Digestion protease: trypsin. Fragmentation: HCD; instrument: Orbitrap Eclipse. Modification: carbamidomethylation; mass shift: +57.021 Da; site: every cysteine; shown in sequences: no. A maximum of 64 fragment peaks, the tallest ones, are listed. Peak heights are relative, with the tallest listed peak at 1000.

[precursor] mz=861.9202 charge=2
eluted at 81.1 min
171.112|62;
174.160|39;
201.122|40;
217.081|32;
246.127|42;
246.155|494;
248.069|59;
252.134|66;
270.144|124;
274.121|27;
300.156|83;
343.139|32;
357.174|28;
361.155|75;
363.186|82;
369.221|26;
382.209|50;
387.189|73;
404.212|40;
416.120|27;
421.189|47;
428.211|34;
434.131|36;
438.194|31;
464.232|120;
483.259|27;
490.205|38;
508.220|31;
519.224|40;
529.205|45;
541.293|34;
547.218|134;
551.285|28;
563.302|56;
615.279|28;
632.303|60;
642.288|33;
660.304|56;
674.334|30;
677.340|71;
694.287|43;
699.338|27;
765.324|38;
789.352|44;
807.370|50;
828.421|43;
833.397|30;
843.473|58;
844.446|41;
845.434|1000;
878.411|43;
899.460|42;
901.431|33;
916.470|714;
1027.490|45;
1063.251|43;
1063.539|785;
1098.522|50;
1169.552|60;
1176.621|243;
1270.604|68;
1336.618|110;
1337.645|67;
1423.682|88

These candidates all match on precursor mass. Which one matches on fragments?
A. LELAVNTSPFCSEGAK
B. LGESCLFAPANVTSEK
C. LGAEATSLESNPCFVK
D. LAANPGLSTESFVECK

Pick B, LGESCLFAPANVTSEK.

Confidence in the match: almost certain
Identified fragments:
mz,ion
845.434,y8
1063.539,y10
916.470,y9
1176.621,y11
547.218,b5
464.232,y4
1423.682,y13
300.156,b3
363.186,y3
361.155,SCL internal
387.189,b4
677.340,y6
171.112,b2
632.303,a6
248.069,SC internal
660.304,b6
563.302,y5
807.370,b7
382.209,PANV internal
421.189,CLF internal
529.205,b5-18
789.352,b7-18
878.411,b8
246.127,CL-28 internal
201.122,VT internal
519.224,a5
434.131,GESC internal
642.288,b6-18
217.081,ES internal
508.220,SCLF internal
274.121,CL internal